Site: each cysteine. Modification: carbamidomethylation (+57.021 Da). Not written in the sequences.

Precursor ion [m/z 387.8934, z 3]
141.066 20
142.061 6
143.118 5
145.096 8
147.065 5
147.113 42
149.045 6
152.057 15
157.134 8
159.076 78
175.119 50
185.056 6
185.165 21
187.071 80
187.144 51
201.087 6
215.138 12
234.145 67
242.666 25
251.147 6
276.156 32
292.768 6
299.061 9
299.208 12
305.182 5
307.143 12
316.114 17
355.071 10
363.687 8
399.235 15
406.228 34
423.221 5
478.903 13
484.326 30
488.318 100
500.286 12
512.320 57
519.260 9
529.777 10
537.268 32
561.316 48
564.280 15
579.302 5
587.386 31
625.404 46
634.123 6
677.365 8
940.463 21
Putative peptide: LREILMTASK
Assignment confidence: 99%
Mods: none | Chemical formula: C50H92N14O15S | Theoretical neutral mass: 1160.6587 Da | Mass error: -0.3 ppm | Source protein: DNA-directed RNA polymerase subunit (rpoa-1, G5ED21) | Protein positions: 1272-1281
Explained peaks:
147.11,y1
234.15,y2
305.18,y3
399.24,b3
406.23,y4
484.33,a4
512.32,b4
519.26,y5-H2O
537.27,y5
625.40,b5

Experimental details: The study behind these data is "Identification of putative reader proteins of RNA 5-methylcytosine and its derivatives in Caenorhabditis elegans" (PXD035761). Organism of origin: Caenorhabditis elegans. RNA pulldown study to find proteins that read 5-methylcytosine (m5C) and its oxidised derivatives (hm5C, hm5Cm, f5C) in C. elegans. Biotinylated RNA baits carrying modified cytosines in single-strand, double-strand and loop contexts were incubated with whole-worm lysates from gravid adults, with beads-only and unmodified-C baits as controls, in biological triplicate. The sample: material: whole worm lysate, RNA bait pulldown; time: gravid adult; medium: NGM plates with E. coli HB101. For digestion, trypsin was used. Instrument for these spectra: Q Exactive. Multiply charged fragments may be listed at their singly charged m/z, since the data were charge-deconvoluted.